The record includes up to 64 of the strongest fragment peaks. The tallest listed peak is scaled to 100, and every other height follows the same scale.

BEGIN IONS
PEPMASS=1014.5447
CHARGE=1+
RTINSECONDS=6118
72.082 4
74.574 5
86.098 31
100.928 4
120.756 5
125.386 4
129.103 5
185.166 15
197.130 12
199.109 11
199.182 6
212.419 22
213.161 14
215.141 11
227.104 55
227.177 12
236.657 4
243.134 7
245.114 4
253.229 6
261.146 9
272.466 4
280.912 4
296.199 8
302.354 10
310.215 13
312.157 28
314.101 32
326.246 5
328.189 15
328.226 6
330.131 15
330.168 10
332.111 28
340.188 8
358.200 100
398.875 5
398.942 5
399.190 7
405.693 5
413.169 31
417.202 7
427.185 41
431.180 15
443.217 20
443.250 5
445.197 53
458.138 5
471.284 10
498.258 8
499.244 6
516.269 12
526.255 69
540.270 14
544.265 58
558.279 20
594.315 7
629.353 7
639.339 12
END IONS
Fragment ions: 72.082 = immonium V, 86.098 = immonium L/I, 185.166 = a2, 213.161 = b2, 243.134 = y2-H2O, 261.146 = y2, 312.157 = int. DTI-H2O, 314.101 = int. DDT-H2O, 328.189 = b3, 330.131 = int. VDD, 330.168 = int. DTI, 332.111 = int. DDT, 340.188 = y3-H2O, 358.200 = y3, 431.180 = int. VDDT, 443.217 = b4, 445.197 = int. DDTI, 471.284 = y4, 516.269 = a5, 526.255 = b5-H2O, 544.265 = b5, 639.339 = b6-H2O
Candidate sequences:
- IVDDTIPEI (near certain)
Mods: none; Elemental formula: C45H75N9O17; Calculated monoisotopic mass: 1013.5281 Da; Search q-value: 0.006; Protein match: Adhesion G-protein coupled receptor V1 (ADGRV1, Q8WXG9); Species: Homo sapiens; Order not shown by the fragments: I1-V2, E8-I9

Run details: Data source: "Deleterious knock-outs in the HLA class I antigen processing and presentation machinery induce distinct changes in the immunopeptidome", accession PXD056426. The material is from Homo sapiens. HLA-I complexes immunoprecipitated with cross-linked W6/32 antibody from 10^8 cells, C18 desalting, iRT spike-in; Easy-nLC 1200 with 450 mm C18 column, 120 min gradient, Q Exactive HF-X, DDA Top20 and DIA. Sample conditions: strain: HAP1; material: cultured cells; extract: HLA class I immunopeptides (W6/32 immunoprecipitation). No protease step here; the peptides were measured undigested. For these spectra the fragmentation method was HCD.